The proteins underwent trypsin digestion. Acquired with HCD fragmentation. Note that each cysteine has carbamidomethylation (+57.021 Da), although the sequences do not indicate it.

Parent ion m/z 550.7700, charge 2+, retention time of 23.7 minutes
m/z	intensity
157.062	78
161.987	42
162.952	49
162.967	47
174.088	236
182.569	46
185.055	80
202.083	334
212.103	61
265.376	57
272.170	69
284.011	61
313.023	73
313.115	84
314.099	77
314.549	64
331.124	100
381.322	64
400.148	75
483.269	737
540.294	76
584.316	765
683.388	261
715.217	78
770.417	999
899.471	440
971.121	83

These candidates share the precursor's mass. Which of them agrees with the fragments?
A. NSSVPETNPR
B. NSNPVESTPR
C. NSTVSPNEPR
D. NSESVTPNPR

D, which is NSESVTPNPR. Ion types: b and y; matched: 3 for A, 3 for B, 3 for C and 8 for D.

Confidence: confident
Peak labels: a2+ = 174.088, b2-NH3+ = 185.055, b2+ = 202.083, internal PN = 212.103, y2+ = 272.170, b3-H2O+ = 313.115, b3-NH3+ = 314.099, b3+ = 331.124, b4-H2O+ = 400.148, y4+ = 483.269, y5+ = 584.316, y6+ = 683.388, y7+ = 770.417, y8+ = 899.471